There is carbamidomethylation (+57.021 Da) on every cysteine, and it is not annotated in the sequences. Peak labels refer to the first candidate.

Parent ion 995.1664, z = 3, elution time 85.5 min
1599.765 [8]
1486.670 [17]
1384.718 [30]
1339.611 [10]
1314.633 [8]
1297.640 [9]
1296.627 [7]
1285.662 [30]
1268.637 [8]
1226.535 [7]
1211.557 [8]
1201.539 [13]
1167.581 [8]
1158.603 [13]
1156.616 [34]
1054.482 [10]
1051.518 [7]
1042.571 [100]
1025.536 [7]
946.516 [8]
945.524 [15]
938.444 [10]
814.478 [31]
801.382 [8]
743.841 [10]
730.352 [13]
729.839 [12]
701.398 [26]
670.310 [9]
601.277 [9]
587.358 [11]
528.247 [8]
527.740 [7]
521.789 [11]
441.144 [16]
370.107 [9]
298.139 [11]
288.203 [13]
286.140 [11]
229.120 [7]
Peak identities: 288.203 = y2 +IR, 587.358 = y5 +GEI, 701.398 = y6 +N, 814.478 = y7 +I, 945.524 = y8 +M, 1042.571 = y9 +P, 521.789 = y9²⁺, 1156.616 = y10 +N, 1285.662 = y11 +E, 1384.718 = y12 +V, 286.140 = b3 +LGD, 730.352 = b7, 801.382 = b8 +A, 938.444 = b9 +H, 1051.518 = b10 +L, 1211.557 = b11 +C, 1339.611 = b12 +Q, 670.310 = b12²⁺, 1486.670 = b13 +F, 743.841 = b13²⁺, 1599.765 = b14 +I, 1025.536 = y9-NH3, 1268.637 = y11-NH3, 229.120 = int(VE), 298.139 = int(PAE)
Sequences that fit:
#1 LGDPAEFAHLCQFIVENPMINGEIIR [very high]
PTMs: only the fixed ones
Formula: C133H207N35O39S2
Calculated mass: 2982.4732 Da
Error: +1.4 ppm
Bonds covered: 17 of 25
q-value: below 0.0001
From protein: 3-hydroxyacyl-CoA dehydrogenase type-2 (DPMN_000491, A0A9D4RRT7)
Observed mass: 2982.477 Da
Order not fixed by the main ion series: L1-D3, P4-F7, G22-I24, I25-R26

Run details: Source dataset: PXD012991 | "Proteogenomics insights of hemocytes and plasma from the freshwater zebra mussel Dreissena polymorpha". The sample was obtained from Dreissena polymorpha. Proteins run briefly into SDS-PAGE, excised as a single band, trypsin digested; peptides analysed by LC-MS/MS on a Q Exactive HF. enzyme=trypsin.